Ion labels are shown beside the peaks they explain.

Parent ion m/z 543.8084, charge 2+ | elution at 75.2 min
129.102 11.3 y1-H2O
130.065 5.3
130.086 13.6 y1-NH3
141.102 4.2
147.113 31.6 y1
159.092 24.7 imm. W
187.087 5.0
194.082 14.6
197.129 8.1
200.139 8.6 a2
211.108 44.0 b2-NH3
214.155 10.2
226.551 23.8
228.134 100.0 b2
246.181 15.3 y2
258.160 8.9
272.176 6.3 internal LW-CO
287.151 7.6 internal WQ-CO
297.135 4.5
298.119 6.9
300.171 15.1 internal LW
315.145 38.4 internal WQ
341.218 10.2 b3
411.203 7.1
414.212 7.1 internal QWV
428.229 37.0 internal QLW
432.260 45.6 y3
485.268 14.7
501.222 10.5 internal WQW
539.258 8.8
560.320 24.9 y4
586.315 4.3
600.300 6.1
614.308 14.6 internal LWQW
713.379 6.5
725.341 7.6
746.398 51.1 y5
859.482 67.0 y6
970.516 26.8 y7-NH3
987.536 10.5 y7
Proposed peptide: VQLWQWVK (99%)
PTMs: none | Chemical formula: C54H79N13O11 | Calculated monoisotopic mass: 1085.6022 Da | Share of listed intensity explained: 81% | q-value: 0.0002

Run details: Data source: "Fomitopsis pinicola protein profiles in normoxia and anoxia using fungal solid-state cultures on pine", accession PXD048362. The sample was sourced from Fomitopsis pinicola. Cleavage enzyme: trypsin. MS/MS acquired on Orbitrap Exploris 480.